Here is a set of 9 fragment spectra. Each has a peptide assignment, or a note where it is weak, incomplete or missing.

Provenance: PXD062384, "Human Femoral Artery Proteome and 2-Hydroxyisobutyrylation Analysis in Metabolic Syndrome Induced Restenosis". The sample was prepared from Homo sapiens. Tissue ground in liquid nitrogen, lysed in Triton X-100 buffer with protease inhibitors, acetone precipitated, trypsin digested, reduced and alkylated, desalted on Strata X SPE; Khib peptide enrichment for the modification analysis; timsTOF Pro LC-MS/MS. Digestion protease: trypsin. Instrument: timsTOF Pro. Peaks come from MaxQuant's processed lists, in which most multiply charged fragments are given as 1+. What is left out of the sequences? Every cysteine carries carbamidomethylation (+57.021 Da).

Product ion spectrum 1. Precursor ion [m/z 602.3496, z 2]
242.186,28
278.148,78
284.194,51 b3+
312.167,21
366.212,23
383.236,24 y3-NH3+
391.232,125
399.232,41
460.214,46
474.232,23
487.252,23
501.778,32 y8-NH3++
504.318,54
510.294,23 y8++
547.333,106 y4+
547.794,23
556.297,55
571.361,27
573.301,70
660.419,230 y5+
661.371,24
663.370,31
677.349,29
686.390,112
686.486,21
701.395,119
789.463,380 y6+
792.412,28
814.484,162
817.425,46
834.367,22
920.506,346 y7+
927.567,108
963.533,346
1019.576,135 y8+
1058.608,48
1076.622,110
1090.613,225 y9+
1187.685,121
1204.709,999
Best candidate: IAVMELFRPK
Posterior probability: 0.99
Competing matches: nothing close
Molecular formula: C56H94N14O13S | Monoisotopic mass: 1202.6846 Da | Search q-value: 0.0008 | From protein: DNA damage-binding protein 1 (DDB1, Q16531) | Observed mass: 1202.685 Da

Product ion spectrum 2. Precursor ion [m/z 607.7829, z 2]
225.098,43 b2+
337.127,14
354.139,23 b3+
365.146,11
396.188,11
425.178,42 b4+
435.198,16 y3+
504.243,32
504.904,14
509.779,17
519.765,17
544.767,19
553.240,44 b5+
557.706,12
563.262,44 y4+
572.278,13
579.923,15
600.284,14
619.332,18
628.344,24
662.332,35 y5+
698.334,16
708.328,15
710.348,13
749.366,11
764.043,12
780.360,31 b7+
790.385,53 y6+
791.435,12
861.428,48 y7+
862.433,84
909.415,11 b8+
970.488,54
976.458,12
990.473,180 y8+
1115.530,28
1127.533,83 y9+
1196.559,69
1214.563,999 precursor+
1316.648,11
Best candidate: SHEAQVQEMR
Posterior probability: 0.99
Competing matches: nothing close
Molecular formula: C48H79N17O18S | Monoisotopic mass: 1213.5510 Da | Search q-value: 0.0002 | From protein: Myosin-11 (MYH11, P35749) | Observed mass: 1213.551 Da

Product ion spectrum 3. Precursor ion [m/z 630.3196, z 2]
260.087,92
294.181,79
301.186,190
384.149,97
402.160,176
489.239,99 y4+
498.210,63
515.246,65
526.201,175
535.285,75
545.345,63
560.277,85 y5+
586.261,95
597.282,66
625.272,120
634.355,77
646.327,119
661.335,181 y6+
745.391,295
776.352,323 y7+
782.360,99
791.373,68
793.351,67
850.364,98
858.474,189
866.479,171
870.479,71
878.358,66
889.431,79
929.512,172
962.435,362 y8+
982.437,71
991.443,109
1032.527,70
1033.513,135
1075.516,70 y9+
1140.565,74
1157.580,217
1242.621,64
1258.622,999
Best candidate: LAIWDTAGQER
Posterior probability: 0.98
Competing matches: nothing close
Molecular formula: C55H86N16O18 | Monoisotopic mass: 1258.6306 Da | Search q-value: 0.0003 | Observed mass: 1258.625 Da
Further peaks fit a co-eluting peptide: SGDAAIVDMVPGK (2+, m/z 630.32): b3+ 260.087, y3+ 301.186, b5+ 402.160, b6+ 515.246, y7+ 745.391, y8+ 858.474, y9+ 929.512

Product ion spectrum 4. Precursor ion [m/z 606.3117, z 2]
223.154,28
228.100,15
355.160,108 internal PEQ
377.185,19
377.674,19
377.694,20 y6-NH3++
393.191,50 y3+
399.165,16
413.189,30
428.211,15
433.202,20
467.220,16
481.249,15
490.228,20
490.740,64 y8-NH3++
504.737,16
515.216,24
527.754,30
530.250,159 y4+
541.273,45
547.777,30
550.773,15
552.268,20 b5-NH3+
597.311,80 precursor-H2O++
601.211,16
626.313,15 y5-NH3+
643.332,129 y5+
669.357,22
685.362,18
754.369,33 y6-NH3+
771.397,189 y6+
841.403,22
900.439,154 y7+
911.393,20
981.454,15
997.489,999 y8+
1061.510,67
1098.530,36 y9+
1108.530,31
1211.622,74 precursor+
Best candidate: LTPEQLHSMR
Posterior probability: 0.99
Competing matches: nothing close
Molecular formula: C51H86N16O16S | Monoisotopic mass: 1210.6128 Da | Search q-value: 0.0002 | From protein: Cytochrome c oxidase assembly factor 3 homolog, mitochondrial (COA3, Q9Y2R0) | Observed mass: 1210.609 Da

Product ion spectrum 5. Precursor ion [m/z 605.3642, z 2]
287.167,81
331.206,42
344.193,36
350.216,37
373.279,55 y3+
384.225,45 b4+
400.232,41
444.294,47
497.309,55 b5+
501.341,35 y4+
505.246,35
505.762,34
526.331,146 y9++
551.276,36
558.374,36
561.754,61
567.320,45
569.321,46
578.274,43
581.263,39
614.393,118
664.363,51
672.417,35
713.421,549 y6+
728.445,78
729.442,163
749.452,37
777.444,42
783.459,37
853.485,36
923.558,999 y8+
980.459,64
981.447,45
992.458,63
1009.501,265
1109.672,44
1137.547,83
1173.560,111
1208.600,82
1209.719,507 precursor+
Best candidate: TGKPIPDQLLK
Posterior probability: 0.99
Competing matches: nothing close
Molecular formula: C55H96N14O16 | Monoisotopic mass: 1208.7129 Da | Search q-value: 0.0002 | From protein: 3-hydroxyanthranilate 3,4-dioxygenase (HAAO, P46952) | Observed mass: 1208.714 Da

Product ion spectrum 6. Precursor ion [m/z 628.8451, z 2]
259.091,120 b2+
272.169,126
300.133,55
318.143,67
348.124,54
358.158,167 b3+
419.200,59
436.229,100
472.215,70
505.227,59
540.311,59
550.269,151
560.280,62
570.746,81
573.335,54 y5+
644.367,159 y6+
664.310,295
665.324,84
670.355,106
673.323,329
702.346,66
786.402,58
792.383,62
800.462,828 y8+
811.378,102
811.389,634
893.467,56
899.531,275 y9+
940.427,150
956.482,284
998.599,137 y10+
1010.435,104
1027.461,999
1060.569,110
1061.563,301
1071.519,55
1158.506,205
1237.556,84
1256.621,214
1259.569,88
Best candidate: EEVVGVAQAINK
Posterior probability: 0.90
Competing matches: nothing close
Molecular formula: C54H93N15O19 | Monoisotopic mass: 1255.6772 Da | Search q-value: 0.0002 | From protein: cGMP-specific 3',5'-cyclic phosphodiesterase (PDE5A, O76074) | Observed mass: 1255.676 Da

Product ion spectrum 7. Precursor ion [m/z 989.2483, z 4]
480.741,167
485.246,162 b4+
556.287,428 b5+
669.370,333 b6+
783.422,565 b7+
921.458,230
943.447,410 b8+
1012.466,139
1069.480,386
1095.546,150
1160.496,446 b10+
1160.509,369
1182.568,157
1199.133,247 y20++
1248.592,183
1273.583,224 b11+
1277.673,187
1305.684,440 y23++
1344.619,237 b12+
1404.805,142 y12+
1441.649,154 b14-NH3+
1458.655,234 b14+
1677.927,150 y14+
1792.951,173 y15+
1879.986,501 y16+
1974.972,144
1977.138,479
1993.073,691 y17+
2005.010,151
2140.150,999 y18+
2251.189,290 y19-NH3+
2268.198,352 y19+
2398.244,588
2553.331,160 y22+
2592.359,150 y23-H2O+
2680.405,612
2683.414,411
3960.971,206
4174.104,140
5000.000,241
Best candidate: AIHYALNCCGLAGGVEQFISDICPKKDVLETFTVK
Posterior probability: 0.99
Competing matches: nothing close
Molecular formula: C175H277N45O53S3 | Monoisotopic mass: 3952.9526 Da | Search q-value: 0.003 | From protein: CD9 antigen (CD9, P21926) | Observed mass: 3952.964 Da

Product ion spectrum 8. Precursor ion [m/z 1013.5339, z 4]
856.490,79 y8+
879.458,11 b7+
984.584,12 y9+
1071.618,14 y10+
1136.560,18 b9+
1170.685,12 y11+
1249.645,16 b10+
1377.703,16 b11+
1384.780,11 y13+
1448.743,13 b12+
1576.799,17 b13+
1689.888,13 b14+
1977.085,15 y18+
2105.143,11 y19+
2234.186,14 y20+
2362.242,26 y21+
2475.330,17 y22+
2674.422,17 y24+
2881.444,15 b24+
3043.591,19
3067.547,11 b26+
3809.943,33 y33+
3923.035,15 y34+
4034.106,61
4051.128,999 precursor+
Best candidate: KLHEEEIQELQAQIQEQHVQIDVDVSKPDLTAALR
Posterior probability: 0.99
Competing matches: nothing close
Molecular formula: C175H288N50O60 | Monoisotopic mass: 4050.1022 Da | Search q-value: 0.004 | From protein: Vimentin (VIM, P08670) | Observed mass: 4050.106 Da

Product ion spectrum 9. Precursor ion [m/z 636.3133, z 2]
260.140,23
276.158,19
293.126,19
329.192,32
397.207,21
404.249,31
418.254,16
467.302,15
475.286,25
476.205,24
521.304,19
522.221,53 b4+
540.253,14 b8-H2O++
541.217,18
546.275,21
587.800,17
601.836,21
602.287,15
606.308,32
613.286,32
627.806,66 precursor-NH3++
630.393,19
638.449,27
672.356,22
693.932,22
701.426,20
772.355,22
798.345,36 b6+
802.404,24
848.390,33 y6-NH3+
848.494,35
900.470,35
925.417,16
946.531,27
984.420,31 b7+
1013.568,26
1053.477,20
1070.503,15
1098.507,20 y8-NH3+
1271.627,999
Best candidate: RYSDFEWLR
Posterior probability: 0.30
Competing matches: nothing close
Observed mass: 1270.612 Da